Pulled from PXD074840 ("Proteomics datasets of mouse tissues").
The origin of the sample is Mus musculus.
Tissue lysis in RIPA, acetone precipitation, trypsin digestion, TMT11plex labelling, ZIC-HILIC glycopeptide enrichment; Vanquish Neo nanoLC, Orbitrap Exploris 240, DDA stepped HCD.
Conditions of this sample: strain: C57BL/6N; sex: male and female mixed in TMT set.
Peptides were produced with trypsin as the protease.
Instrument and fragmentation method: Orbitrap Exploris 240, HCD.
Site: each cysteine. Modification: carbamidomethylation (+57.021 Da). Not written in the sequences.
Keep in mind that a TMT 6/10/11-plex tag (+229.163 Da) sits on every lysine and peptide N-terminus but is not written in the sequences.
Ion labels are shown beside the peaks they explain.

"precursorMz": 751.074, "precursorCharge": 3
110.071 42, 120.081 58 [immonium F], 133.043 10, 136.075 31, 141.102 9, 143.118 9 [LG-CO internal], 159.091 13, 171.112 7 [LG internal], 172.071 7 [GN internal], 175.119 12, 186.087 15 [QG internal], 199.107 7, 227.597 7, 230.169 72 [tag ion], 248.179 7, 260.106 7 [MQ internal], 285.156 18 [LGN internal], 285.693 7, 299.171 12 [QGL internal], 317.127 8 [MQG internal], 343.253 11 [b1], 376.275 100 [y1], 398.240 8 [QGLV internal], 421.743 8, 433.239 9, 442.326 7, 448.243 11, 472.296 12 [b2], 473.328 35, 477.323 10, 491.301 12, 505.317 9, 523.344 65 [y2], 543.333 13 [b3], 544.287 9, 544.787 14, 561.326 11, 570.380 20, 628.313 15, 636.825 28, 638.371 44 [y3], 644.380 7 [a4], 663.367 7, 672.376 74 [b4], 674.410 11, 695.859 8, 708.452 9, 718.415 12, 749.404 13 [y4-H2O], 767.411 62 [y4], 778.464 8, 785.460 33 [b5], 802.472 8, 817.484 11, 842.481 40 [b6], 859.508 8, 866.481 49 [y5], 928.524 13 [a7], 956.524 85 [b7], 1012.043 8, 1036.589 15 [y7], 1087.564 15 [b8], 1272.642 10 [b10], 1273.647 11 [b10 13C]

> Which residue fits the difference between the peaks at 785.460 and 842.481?
Gap of 57.021 observed, consistent with residue mass 57.021 for glycine (G).

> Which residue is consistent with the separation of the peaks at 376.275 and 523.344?
The residue matching the gap of 147.069 is phenylalanine (F), residue mass 147.068.

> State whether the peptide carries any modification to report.
None.

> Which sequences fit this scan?
LEAELGNMQGLVEDFK (prob. 99%)

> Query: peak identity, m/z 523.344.
Assignment for m/z 523.344: y2, i.e. the last 2 residues (FK), charge 1+.